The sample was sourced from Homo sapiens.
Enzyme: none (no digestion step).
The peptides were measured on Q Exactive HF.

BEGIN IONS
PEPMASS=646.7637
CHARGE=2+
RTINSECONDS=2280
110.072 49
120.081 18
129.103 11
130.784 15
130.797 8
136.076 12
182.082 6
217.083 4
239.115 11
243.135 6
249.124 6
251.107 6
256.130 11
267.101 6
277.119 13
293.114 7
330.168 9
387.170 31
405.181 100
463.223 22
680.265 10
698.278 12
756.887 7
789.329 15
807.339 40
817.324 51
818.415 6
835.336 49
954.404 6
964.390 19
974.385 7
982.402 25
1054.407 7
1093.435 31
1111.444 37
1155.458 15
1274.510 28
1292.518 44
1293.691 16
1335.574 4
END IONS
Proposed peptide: HTEENSHFEY (prob. 99%)
Molecular formula: C56H73N15O21; Theoretical neutral mass: 1291.5105 Da; Precursor mass error: +1.8 ppm; Explained intensity: 60%; Backbone bonds with an ion: 6 of 9; Protein: Cilium assembly protein DZIP1 (DZIP1, Q86YF9); Protein positions: 221-230; Taxon: Homo sapiens; Observed mass: 1291.513 Da; Stretches of unproven order: E3-S6
Peak identities:
110.072: immonium H
120.081: immonium F
136.076: immonium Y
182.082: y1
239.115: b2
249.124: FE-CO internal
277.119: FE internal
293.114: y2-H2O
680.265: b6-H2O
698.278: b6
807.339: a7
817.324: b7-H2O
835.336: b7
954.404: a8
964.390: b8-H2O
982.402: b8
1054.407: y8
1093.435: b9-H2O
1111.444: b9
1155.458: y9
1292.518: p